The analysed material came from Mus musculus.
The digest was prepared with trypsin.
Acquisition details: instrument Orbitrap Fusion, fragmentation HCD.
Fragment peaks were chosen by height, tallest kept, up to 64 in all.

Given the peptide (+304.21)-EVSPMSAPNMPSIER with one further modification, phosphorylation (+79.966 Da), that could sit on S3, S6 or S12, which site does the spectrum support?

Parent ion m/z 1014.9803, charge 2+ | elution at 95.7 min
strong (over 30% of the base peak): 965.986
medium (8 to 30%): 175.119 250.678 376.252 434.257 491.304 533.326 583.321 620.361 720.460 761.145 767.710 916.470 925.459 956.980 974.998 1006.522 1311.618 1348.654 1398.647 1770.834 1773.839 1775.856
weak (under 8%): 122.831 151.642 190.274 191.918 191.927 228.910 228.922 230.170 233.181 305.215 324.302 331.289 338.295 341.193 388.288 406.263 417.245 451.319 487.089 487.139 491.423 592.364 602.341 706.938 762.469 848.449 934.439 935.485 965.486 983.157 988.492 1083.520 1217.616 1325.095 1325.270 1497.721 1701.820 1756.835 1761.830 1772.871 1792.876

S12 is the site: (+304.21)-EVSPMSAPNMPS(+79.97)IER. The signal assigned to b6 at 935.485, b7 at 1006.522 and b10 at 1348.654 is compatible with S12 and not with S6. A fit to b3 at 620.361, b7 at 1006.522 and b10 at 1348.654 is obtained with S12 and not with S3.

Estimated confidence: 99%
Assignments: 175.119 = y1, 305.215 = cleaved tag, 406.263 = a1, 417.245 = y3, 434.257 = b1, 533.326 = b2, 583.321 = y5-H3PO4, 592.364 = a3, 602.341 = b3-H2O, 620.361 = b3, 848.449 = b5, 925.459 = y8-H3PO4, 935.485 = b6, 965.986 = parent-H3PO4++, 1006.522 = b7, 1083.520 = y10-H3PO4, 1217.616 = b9, 1311.618 = y12-H3PO4, 1348.654 = b10, 1398.647 = y13-H3PO4, 1497.721 = y14-H3PO4